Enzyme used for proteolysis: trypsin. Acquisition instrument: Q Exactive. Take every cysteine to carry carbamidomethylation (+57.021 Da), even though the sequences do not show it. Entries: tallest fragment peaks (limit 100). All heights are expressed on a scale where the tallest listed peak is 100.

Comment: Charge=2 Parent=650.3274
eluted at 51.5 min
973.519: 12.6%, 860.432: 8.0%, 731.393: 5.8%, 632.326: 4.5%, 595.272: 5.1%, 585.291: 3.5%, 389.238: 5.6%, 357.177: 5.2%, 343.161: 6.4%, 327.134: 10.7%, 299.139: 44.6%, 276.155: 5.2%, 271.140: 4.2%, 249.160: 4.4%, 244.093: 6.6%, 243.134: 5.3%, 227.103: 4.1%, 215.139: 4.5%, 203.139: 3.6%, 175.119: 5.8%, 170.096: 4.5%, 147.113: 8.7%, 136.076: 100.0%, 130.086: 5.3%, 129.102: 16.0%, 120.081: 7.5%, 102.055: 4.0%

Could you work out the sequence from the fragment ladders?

The precursor ion at m/z 650.3274 carries charge 2+, so its neutral mass is 1298.640 Da.

For the y series, read from the C-terminus and start from water plus a proton (19.018):
y1 147.113: +128.095 = K
y2 276.155: +129.042 = E
y3 389.238: +113.083 = L/I
y5 632.326: +243.088 = a gap consistent with D + Q, or E + N, or G + W
y6 731.393: +99.067 = V
y7 860.432: +129.039 = E
y8 973.519: +113.087 = L/I
From: last y ion; to: whole peptide (MH+); difference: 326.13 = a mass that would fit Y + Y

From these steps alone: {326.13}LEV{243.088}LEK. Each L may be isoleucine.

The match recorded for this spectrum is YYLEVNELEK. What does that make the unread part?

YY accounts for the 326.13 gap (calc. 326.127).
NE accounts for the 243.088 gap (calc. 243.086).
Whole peptide: calculated 1298.639 Da, measured 1298.640.

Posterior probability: 0.99
Interpreted peaks: {"136.076": "immonium Y", "299.139": "a(2)", "129.102": "y(1)-H2O", "973.519": "y(8)", "327.134": "b(2)", "147.113": "y(1)", "860.432": "y(7)", "244.093": "int NE", "343.161": "int EVN", "731.393": "y(6)", "389.238": "y(3)", "130.086": "y(1)-NH3", "243.134": "int LE", "357.177": "int NEL", "276.155": "y(2)", "215.139": "int LE-CO", "632.326": "y(5)", "102.055": "immonium E"}